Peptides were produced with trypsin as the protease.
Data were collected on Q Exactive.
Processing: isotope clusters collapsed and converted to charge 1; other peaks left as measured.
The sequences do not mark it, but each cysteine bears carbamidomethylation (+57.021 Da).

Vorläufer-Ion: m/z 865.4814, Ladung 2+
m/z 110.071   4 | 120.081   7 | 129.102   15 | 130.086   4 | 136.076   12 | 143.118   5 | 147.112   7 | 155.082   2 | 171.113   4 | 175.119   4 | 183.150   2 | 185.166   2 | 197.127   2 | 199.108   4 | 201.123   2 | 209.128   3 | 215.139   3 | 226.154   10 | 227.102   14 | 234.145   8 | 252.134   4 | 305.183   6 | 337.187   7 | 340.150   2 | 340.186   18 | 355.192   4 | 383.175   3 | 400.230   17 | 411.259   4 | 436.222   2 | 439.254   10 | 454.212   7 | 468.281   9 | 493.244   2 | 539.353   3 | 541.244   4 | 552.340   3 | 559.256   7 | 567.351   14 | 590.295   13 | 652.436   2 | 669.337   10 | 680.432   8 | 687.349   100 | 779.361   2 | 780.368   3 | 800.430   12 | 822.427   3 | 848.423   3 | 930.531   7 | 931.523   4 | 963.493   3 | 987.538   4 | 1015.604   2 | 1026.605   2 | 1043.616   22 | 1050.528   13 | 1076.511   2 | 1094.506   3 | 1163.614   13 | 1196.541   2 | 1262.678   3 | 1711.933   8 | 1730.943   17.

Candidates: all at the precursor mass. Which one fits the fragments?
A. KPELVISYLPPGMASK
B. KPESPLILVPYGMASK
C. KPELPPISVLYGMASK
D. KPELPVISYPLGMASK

A
Matching b and y ions: 19 for A, 7 for B, 9 for C and 9 for D.

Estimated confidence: 0.99
Fragment annotation: 129.10 (y1-H2O) | 130.09 (y1-NH3) | 136.08 (immonium Y) | 147.11 (y1) | 155.08 (internal PG) | 199.11 (internal PE-CO) | 201.12 (internal IS) | 209.13 (b2-NH3) | 226.15 (b2) | 227.10 (internal PE) | 234.15 (y2) | 252.13 (internal PPG) | 305.18 (y3) | 337.19 (b3-H2O) | 340.19 (internal PEL) | 355.19 (b3) | 383.18 (internal PPGM) | 436.22 (y4) | 439.25 (internal PELV) | 454.21 (internal PPGMA) | 468.28 (b4) | 493.24 (y5) | 539.35 (a5) | 541.24 (internal PPGMAS) | 552.34 (internal PELVI) | 567.35 (b5) | 590.30 (y6) | 652.44 (a6) | 669.34 (y7-H2O) | 680.43 (b6) | 687.35 (y7) | 800.43 (y8) | 930.53 (b8) | 963.49 (y9) | 1043.62 (b9) | 1050.53 (y10) | 1163.61 (y11) | 1262.68 (y12)